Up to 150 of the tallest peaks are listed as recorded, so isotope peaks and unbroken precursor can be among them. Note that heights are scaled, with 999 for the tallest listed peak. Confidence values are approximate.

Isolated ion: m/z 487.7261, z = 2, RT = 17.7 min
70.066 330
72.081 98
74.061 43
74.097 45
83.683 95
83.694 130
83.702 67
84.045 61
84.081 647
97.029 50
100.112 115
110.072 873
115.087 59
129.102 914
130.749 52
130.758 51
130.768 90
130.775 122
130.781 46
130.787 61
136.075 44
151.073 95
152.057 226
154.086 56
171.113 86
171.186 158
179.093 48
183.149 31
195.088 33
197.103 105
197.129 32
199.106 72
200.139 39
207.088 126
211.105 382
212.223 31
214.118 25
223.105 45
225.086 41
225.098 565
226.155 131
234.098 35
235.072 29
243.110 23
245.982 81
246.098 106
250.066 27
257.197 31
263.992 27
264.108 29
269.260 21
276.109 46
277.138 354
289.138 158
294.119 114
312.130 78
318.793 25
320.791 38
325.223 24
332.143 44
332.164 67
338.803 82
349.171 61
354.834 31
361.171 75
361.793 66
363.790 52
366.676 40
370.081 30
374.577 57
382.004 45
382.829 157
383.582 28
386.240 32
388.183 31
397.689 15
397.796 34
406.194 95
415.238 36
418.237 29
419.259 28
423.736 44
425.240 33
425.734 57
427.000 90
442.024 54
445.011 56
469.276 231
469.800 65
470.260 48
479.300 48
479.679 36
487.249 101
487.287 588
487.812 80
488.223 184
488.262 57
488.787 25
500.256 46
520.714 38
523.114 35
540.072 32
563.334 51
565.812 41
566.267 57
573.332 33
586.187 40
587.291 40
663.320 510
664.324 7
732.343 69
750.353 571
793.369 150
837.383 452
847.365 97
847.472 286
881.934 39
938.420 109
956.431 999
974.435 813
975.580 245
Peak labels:
  566.267 y6
  663.320 y7
  332.164 y7(2+)
  750.353 y8
  837.383 y9
  225.098 b2
  312.130 b3
  793.369 b9
  732.343 y8-18
  366.676 y8-18(2+)
  207.088 b2-18
  294.119 b3-18
  388.183 b9-18(2+)
  197.103 a2
  70.066 imm. P
  110.072 imm. H
  136.075 imm. Y
  664.324 y7 M+1
Shortlist:
  HSSPGGGGRY, 99%
Modified residues: none | Monoisotopic mass: 973.4366 Da | Precursor mass error: +1.1 ppm | Share of listed intensity explained: 27% | Cleavages seen: 5 of 9 | Source protein: Potassium channel subfamily K member 3 (KCNK3, O14649) | Location: 344-353 | Residues the ladder does not order: G5-R9

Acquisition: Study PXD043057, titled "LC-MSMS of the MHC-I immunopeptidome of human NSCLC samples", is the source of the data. Organism(s): Homo sapiens. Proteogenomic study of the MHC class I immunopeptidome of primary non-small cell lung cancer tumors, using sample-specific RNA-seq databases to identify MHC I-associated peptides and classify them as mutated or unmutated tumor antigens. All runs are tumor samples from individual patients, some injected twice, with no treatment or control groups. Conditions of this sample: material: lung tumor tissue; clinical group: non-small cell lung carcinoma; extract: MHC class I immunoprecipitation (W6/32), eluted peptides. The experiment did not involve protease digestion of the sample. Data acquired on orbitrap.